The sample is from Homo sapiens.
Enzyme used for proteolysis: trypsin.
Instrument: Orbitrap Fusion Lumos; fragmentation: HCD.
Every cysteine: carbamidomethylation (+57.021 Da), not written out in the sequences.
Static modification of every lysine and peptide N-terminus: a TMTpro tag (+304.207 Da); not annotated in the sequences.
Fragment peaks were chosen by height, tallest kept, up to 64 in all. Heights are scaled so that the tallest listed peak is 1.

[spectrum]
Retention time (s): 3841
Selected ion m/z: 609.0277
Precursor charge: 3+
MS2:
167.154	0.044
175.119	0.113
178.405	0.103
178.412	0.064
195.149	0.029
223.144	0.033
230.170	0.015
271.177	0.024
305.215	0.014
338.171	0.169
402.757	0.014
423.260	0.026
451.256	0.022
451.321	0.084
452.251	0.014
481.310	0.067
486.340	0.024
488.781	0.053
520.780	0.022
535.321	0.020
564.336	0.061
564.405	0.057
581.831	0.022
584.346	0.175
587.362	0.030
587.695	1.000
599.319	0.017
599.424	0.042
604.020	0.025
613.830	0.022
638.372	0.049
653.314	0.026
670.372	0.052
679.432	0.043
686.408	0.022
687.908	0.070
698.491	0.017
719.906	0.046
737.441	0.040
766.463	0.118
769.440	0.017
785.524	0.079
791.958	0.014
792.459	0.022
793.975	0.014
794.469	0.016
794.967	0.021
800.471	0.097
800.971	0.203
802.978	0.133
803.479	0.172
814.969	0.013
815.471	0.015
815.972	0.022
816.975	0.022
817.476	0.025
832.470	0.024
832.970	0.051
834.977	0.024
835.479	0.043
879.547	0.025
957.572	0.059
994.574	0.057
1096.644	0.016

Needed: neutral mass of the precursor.
1824.061 Da, the result of (m/z minus 1.00728) times 3.

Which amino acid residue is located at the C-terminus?
Arginine (R).

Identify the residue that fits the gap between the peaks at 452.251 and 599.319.
The gap equals 147.068 and corresponds to phenylalanine (F), which has a residue mass of 147.068.

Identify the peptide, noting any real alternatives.
1) M(ox)FLRGDSVIVVLR (0.99)

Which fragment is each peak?
* 587.70 = parent-CH4SO^3
* 175.12 = y1
* 785.52 = y7
* 957.57 = y9
* 670.37 = b9^2
* 719.91 = b10^2
* 599.42 = y5
* 817.48 = b12-NH3^2
* 271.18 = y2-NH3
* 486.34 = y4
* 816.98 = b12-H2O^2
* 520.78 = b6^2
* 613.83 = b8^2
* 535.32 = b2-CH4SO
* 769.44 = b11^2
* 599.32 = b2
* 698.49 = y6
* 1096.64 = y10-NH3
* 452.25 = b1
* 305.22 = cleaved tag

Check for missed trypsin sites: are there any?
The peptide has 1, after R4.

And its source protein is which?
Small nuclear ribonucleoprotein Sm D2 (SNRPD2, P62316), residues 99 to 111.

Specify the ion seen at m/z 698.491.
It is y6 at m/z 698.491: the last 6 residues (VIVVLR), charge 1+.

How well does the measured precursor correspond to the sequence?
Referenced to the computed m/z of 609.0278, the error is -0.2 ppm.